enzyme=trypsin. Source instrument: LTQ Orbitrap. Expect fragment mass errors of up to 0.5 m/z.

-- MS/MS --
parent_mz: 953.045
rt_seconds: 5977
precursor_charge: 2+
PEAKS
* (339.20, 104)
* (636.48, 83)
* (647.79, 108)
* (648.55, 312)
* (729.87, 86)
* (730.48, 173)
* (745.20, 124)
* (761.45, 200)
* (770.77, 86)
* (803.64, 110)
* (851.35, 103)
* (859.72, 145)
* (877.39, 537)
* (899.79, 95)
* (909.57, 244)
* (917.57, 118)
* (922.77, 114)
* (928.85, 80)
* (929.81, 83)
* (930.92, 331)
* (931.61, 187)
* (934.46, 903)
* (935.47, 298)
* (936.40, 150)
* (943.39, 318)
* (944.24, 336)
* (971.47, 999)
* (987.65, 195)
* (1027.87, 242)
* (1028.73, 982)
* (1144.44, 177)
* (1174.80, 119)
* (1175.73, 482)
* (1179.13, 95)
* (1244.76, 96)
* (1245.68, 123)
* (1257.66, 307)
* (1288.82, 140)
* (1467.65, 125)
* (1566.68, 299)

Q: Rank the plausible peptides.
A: VMQEEIFGPILPIVSVK[Label:13C(6)]
Confidence: confident

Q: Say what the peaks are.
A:
* 971.47 = y9
* 1028.73 = y10
* 934.46 = b8
* 877.39 = b7
* 1175.73 = y11
* 944.24 = prec-H2O 2+
* 648.55 = y6
* 1257.66 = b11
* 1566.68 = b14
* 935.47 = b8 M+1
* 761.45 = y7
* 1144.44 = b10
* 730.48 = b6
* 1288.82 = y12
* 1467.65 = b13
* 339.20 = y3